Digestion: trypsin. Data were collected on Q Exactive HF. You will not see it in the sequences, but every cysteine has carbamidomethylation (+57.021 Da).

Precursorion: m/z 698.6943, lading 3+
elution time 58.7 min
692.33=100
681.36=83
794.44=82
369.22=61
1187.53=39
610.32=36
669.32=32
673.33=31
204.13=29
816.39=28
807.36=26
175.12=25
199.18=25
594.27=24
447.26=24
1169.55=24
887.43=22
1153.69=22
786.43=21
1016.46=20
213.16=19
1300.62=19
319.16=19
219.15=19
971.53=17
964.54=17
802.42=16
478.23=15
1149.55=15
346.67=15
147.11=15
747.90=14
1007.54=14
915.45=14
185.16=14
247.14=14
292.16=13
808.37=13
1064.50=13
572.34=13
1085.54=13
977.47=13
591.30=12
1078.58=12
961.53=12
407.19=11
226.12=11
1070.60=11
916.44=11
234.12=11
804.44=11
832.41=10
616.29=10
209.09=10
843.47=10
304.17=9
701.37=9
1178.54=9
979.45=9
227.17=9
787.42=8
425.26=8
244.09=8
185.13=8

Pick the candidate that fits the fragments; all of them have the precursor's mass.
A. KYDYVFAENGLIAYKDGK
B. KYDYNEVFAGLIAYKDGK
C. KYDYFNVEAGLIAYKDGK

Chosen: A (KYDYVFAENGLIAYKDGK). Matched b and y ions stand at 17 for A, 13 for B and 13 for C.

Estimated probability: 0.90
Peaks accounted for: y1 = 147.11, y2 = 204.13, y3 = 319.16, y4 = 447.26, y5 = 610.32, y6 = 681.36, y7 = 794.44, y9 = 964.54, y10 = 1078.58, b2 = 292.16, b3 = 407.19, b5 = 669.32, b6 = 816.39, b7 = 887.43, b10 = 1187.53, b10++ = 594.27, b11 = 1300.62, internal-IA = 185.13, internal-LI-CO = 199.18, internal-VF-CO = 219.15, internal-LI = 227.17, internal-EN = 244.09, internal-VF = 247.14, internal-AYKD = 478.23
Likely co-fragmented peptide: KCAEAILENSGLDPEQYR (3+, m/z 698.34): y1 = 175.12, b6 = 673.33, y5 = 692.33, y6 = 807.36, y8 = 977.47, y9 = 1064.50, y10 = 1178.54